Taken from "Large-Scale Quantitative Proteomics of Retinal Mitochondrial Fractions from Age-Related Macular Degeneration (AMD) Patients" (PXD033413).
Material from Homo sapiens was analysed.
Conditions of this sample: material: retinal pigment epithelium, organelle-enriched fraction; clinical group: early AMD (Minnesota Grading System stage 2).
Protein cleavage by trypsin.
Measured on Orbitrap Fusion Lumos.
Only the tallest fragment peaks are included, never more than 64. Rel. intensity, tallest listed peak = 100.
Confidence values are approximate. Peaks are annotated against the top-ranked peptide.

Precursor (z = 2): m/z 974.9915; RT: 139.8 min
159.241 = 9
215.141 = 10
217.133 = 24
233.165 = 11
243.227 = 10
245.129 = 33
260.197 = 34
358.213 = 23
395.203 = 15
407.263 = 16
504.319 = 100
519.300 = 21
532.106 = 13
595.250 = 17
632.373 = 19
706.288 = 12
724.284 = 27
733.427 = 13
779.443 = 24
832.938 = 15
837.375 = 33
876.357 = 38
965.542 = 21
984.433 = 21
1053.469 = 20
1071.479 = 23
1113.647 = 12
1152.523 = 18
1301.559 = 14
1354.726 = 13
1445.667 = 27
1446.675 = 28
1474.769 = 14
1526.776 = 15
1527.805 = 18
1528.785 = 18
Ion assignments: 260.197: y(2); 407.263: y(3); 504.319: y(4); 632.373: y(6); 779.443: y(7); 965.542: y(9); 1354.726: y(12); 1526.776: y(14); 595.250: b(6); 724.284: b(7); 837.375: b(8); 984.433: b(9); 1071.479: b(10); 1445.667: b(14); 706.288: b(7)-H2O; 1053.469: b(10)-H2O; 1152.523: b(11)-H2O; 217.133: int(PF-CO); 245.129: int(PF); 358.213: int(PFL); 1446.675: b(14) isotope
Ranking:
1. IGDHGDELFSVFGAPFLK - very strong
Formula: C92H133N21O26
Theoretical neutral mass: 1947.9731 Da
Precursor mass error: -2.4 ppm
Intensity explained: 70%
Protein: Liver carboxylesterase 1 (CES1, P23141)
Taxon: Homo sapiens
Cleavage: one end was not made by the enzyme